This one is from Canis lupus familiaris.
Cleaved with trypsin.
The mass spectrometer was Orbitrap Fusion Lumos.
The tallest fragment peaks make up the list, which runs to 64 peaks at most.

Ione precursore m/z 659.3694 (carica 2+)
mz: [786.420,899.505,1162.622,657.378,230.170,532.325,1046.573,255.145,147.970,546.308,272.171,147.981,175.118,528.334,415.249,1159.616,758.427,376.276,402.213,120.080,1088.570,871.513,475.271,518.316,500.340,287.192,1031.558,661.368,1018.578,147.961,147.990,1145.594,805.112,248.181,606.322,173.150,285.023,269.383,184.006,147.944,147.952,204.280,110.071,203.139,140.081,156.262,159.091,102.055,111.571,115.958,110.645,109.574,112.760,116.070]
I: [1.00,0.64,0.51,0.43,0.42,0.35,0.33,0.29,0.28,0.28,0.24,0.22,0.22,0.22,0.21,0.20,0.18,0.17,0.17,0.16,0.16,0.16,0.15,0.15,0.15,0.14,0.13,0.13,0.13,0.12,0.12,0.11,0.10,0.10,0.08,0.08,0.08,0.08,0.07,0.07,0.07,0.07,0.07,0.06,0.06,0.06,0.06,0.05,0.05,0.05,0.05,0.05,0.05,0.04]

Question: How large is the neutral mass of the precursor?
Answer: That works out to 1316.724 Da: (m/z − 1.00728) × 2.

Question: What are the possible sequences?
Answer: (+229.16)-GQLEELFPR (0.99)

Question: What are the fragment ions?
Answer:
786.420 → b5
899.505 → b6
657.378 → b4
230.170 → whole tag
532.325 → y4
1046.573 → b7
255.145 → y2-NH3
272.171 → y2
175.118 → y1
528.334 → b3
415.249 → b2
758.427 → a5
402.213 → y3-NH3
120.080 → Imm-F
871.513 → a6
500.340 → a3
287.192 → b1
1031.558 → y8
661.368 → y5
1018.578 → a7
102.055 → Imm-E

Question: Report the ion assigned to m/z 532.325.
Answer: m/z 532.325: y4, the last 4 residues (LFPR), charge 1+.

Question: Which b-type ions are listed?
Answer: b1, b2, b3, b4, b5, b6 and b7.

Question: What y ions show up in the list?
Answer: y1, y2, y4, y5 and y8.

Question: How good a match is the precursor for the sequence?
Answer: m/z (calc) = 659.3718; error = -3.7 ppm.